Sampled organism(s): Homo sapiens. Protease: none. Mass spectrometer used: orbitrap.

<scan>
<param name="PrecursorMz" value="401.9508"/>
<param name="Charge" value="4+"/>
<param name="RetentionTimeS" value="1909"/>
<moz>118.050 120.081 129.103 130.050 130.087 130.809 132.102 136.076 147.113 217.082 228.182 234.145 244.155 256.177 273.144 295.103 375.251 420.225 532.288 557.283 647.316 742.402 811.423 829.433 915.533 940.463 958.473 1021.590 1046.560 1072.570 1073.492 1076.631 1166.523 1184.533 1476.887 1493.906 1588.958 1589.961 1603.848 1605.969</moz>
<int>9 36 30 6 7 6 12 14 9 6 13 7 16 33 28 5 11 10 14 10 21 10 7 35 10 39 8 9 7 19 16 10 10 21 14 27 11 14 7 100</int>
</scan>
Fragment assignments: {"y1": 147.113, "y2": 234.145, "y3": 420.225, "y4": 557.283, "y6": 742.402, "y7": 829.433, "y8": 958.473, "b2": 256.177, "b4": 532.288, "b5": 647.316, "y1-H2O": 129.103, "y1-NH3": 130.087, "y7-H2O": 811.423, "y8-H2O": 940.463, "y10-H2O": 1184.533, "b2-NH3²⁺": 120.081, "a2": 228.182, "a3": 375.251, "int ES": 217.082}
Candidate: RVFEDESGKHWSK (0.99)
Formula: C71H105N21O22 | Theoretical neutral mass: 1603.7743 Da | Error: -0.1 ppm | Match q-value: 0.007 | From protein: D-aminoacyl-tRNA deacylase 1 (DTD1, Q8TEA8) | Location: 53-65 | Organism: Homo sapiens | Order not fixed by the main ion series: R1-V2, F3-E4, G8-K9